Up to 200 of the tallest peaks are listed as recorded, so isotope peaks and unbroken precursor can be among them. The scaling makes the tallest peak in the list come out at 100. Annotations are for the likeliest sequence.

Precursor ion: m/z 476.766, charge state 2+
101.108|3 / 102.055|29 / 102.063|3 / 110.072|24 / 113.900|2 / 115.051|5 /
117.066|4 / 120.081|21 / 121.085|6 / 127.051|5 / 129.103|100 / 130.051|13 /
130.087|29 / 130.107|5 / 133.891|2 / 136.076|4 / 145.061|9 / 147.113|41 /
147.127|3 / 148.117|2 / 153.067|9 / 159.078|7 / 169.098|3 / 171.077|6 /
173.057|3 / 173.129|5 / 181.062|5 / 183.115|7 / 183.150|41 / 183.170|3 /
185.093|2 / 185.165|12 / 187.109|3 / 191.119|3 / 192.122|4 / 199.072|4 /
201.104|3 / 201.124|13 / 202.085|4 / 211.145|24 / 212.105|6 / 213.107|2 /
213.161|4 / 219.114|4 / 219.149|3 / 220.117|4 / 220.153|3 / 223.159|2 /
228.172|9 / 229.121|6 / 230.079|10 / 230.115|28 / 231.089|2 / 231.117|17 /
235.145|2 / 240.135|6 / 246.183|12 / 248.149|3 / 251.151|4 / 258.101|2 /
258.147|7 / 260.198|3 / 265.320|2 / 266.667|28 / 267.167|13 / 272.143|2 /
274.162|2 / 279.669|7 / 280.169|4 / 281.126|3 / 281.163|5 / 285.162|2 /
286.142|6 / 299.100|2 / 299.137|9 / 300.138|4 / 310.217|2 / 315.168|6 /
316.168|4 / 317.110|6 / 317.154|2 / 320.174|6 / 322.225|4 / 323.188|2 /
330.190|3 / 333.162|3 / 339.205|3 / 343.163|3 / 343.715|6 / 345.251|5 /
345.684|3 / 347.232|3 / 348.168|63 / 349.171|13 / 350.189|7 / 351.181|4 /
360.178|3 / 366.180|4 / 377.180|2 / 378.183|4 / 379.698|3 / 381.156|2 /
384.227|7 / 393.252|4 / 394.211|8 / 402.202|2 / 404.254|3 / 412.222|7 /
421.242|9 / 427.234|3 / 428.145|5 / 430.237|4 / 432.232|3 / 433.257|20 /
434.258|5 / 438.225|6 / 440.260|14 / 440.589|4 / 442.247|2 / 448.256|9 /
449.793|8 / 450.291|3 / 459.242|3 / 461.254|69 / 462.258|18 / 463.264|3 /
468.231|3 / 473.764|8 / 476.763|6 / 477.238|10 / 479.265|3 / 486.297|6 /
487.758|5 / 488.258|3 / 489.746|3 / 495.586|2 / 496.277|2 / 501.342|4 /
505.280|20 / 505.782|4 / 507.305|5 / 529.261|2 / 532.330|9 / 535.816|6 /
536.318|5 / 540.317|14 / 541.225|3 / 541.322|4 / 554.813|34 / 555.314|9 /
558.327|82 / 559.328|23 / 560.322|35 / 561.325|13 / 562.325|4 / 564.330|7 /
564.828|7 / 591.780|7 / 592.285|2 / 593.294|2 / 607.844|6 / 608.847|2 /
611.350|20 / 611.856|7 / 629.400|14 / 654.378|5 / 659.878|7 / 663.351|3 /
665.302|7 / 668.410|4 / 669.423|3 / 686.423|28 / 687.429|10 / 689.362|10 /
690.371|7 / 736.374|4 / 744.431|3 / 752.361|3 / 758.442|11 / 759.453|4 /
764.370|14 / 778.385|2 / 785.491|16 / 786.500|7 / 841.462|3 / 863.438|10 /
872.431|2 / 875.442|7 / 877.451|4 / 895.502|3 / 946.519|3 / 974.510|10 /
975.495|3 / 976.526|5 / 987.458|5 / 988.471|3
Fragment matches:
| m/z | ion |
|---|---|
| 147.113 | y1 +K |
| 246.183 | y2 +V |
| 345.251 | y3 +V |
| 501.342 | y5 +GV |
| 629.400 | y7 +GA |
| 758.442 | y8 +E |
| 895.502 | y9 +H |
| 448.256 | y9++ |
| 381.156 | b4 |
| 129.103 | y1-H2O |
| 130.087 | y1-NH3 |
| 228.172 | y2-H2O |
| 476.763 | p++ |
| 101.108 | imm(K) |
| 102.055 | imm(E) |
| 110.072 | imm(H) |
| 130.107 | y1-H2O 13C |
| 148.117 | y1 13C |
Sequence: GHEGAGVVVK, probability 90%
Mods: none; Molecular formula: C41H69N13O13; Backbone bonds with an ion: 8 of 9; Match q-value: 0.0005; Precursor neutral mass: 951.517 Da

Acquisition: The sample originates from Saccharomyces cerevisiae. Sample details: material: mitochondria; method: Orbitrap Exploris 480, DDA positive mode. Digestion: trypsin.